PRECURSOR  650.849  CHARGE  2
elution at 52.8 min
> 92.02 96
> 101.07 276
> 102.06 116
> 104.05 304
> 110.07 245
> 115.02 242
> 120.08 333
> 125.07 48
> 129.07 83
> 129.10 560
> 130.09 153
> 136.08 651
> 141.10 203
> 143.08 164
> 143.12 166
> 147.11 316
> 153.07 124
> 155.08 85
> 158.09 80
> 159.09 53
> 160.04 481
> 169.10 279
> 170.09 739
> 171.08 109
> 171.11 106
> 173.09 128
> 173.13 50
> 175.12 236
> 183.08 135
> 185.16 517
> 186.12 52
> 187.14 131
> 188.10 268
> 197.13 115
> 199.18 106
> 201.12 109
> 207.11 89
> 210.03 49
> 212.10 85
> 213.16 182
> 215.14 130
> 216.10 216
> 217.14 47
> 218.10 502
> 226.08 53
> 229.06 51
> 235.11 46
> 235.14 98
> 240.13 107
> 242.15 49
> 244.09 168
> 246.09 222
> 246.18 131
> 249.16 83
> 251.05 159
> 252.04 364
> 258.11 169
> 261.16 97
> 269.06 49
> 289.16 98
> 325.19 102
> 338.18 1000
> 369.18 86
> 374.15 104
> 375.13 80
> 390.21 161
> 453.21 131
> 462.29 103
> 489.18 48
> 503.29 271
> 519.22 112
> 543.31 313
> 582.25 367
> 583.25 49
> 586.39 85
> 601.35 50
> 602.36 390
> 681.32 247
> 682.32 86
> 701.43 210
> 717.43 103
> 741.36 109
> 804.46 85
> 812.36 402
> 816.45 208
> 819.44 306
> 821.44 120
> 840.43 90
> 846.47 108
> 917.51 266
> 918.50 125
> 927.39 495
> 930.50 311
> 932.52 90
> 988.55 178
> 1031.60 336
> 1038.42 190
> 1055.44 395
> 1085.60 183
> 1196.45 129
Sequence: EAGLNDVVLTGGR
Match confidence: 0.99
Chemical formula: C54H93N17O20; Calculated monoisotopic mass: 1299.6783 Da; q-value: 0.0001; Order not fixed by the main ion series: E1-G3
Annotated peaks: a1 at 102.06, y1-NH3 at 158.09, a2 at 173.09, y1 at 175.12, b2-H2O at 183.08, b3 at 258.11, y3 at 289.16, y4 at 390.21, y5 at 503.29, b6-H2O at 582.25, y6 at 602.36, b7-H2O at 681.32, y7 at 701.43, y8 at 816.45, y9 at 930.50
Probably co-isolated: NMQDMVEDYR/2 at m/z 650.77, with b2 at 246.09, y2 at 338.18, b3 at 374.15, y3 at 453.21, b4 at 489.18, y6 at 812.36, y7 at 927.39, y8 at 1055.44

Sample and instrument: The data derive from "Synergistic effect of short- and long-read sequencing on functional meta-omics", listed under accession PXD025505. The sample: organism: human gut metagenome; material: feces; clinical group: healthy; extract: protein fraction from sequential DNA/RNA/protein extraction, in-gel tryptic digest. Proteolysis was carried out with trypsin. The spectra were recorded on Q Exactive HF.